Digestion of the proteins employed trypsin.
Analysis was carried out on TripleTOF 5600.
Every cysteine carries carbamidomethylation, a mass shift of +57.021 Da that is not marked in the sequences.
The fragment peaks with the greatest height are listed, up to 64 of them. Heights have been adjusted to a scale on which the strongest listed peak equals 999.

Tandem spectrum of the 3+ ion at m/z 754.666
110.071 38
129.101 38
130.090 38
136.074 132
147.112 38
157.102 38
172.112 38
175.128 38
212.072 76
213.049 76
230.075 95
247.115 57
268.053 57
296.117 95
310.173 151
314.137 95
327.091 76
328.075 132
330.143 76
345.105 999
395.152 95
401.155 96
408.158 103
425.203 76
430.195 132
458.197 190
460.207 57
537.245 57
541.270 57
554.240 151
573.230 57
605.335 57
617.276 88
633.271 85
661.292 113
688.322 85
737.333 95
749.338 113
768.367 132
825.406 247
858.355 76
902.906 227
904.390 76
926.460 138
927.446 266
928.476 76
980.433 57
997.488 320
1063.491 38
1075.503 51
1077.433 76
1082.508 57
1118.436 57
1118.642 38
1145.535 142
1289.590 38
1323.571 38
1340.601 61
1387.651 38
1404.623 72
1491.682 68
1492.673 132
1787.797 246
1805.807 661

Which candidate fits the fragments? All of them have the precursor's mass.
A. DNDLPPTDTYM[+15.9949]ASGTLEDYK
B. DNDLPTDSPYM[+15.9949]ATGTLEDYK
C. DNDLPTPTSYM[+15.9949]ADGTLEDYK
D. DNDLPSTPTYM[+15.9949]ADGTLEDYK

DNDLPTDSPYM[+15.9949]ATGTLEDYK, choice B.

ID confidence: firm, 99%
Annotated peaks: 147.112 [y1+], 310.173 [y2+], 425.203 [y3+], 554.240 [y4+], 768.367 [y6+], 825.406 [y7+], 926.460 [y8+], 997.488 [y9+], 1404.623 [y12+], 1491.682 [y13+], 902.906 [y16++], 230.075 [b2+], 345.105 [b3+], 458.197 [b4+], 858.355 [b8+], 1289.590 [y11-H2O+], 737.333 [y13-H2O++], 1787.797 [y16-NH3+], 213.049 [b2-NH3+], 327.091 [b3-H2O+], 328.075 [b3-NH3+], 430.195 [a4+], 314.137 [int PTD], 408.158 [int PYM[+15.9949]], 136.074 [imm(Y)]